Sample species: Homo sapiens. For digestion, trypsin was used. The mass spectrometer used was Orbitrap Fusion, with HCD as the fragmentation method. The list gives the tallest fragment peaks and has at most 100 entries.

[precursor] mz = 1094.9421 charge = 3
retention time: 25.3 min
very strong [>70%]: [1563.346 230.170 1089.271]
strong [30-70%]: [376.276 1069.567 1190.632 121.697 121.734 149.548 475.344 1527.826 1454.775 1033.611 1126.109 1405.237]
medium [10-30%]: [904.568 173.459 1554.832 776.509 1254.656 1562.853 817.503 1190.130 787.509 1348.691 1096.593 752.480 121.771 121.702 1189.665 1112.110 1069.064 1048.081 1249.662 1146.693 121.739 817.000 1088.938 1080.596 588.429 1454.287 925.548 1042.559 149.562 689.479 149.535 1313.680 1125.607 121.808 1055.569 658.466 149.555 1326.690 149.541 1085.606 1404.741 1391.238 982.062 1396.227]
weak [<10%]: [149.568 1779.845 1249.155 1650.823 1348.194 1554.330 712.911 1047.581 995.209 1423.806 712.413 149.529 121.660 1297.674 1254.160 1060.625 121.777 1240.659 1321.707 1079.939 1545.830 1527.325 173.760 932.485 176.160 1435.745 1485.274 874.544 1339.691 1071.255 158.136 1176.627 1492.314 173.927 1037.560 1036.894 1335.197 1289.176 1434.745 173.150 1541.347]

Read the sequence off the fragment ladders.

The precursor at m/z 1094.9421 with charge 3+ has a neutral mass of 3281.804 Da.

y ions: C-terminus first, starting mass water plus a proton (19.018):
y1 376.276: +357.258 = K(+229.16)
y2 475.344: +99.068 = V
y3 588.429: +113.085 = L/I
y4 689.479: +101.050 = T
y5 776.509: +87.030 = S
y6 904.568: +128.059 = Q
y7 1033.611: +129.043 = E
y8 1146.693: +113.082 = L/I
Last y ion to MH+: 2136.12 = an unread stretch

b series, N-terminal end first, starting from the mass of a proton (1.007):
b2 658.466: +657.459 = a gap consistent with A + K(+229.16), after taking off the terminal +229.16
b3 787.509: +129.043 = E
b4 874.544: +87.035 = S
b5 1060.625: +186.081 = W
b6 1189.665: +129.040 = E
b8 1434.745: +245.080 = a gap consistent with M + N
b10 1650.823: +216.078 = a gap consistent with D + T, or E + S

The complement of y 1146.693 lies 486.30 from b 1650.823: a gap consistent with E + K(+229.16)

The steps fix <gap 657.459>ESWE<gap 245.080><gap 216.078><gap 486.30>LEQSTLVK(tmt), where a mass stands for residues that they leave open. I and L are not distinguished.

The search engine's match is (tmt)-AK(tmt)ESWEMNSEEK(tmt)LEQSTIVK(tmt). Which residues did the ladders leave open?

The gap of 657.459 is (tmt)-AK(tmt), calculated 657.458.
The gap of 245.080 is MN, calculated 245.083.
The gap of 216.078 is SE, calculated 216.075.
The gap of 486.30 is EK(tmt), calculated 486.300.
Whole peptide: calculated 3281.799 Da, measured 3281.804.

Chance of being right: 0.99
Fragment matches:
whole tag	230.170
precursor-NH3 3+	1089.271
y1	376.276
b14 2+ 13C	1190.632
y2	475.344
y7	1033.611
b13 2+ 13C	1126.109
b18 2+ 13C	1405.237
y6	904.568
y5	776.509
y10 2+ 13C	817.503
b14 2+	1190.130
b3	787.509
b17 2+ 13C	1348.691
y9 2+	752.480
b6	1189.665
y15 2+	1112.110
b12 2+	1069.064
y14 2+ 13C	1048.081
y8	1146.693
y10 2+	817.000
precursor-H2O 3+	1088.938
y3	588.429
b19 2+	1454.287
y4	689.479
b13 2+	1125.607
b2	658.466
b18 2+	1404.741
y13 2+	982.062
b18-NH3 2+	1396.227
b10	1650.823
b17 2+	1348.194
y14 2+	1047.581
b16 2+	1297.674
b15 2+	1254.160
b5	1060.625
b8 13C	1435.745
b4	874.544
b17-NH3 2+	1339.691
b8	1434.745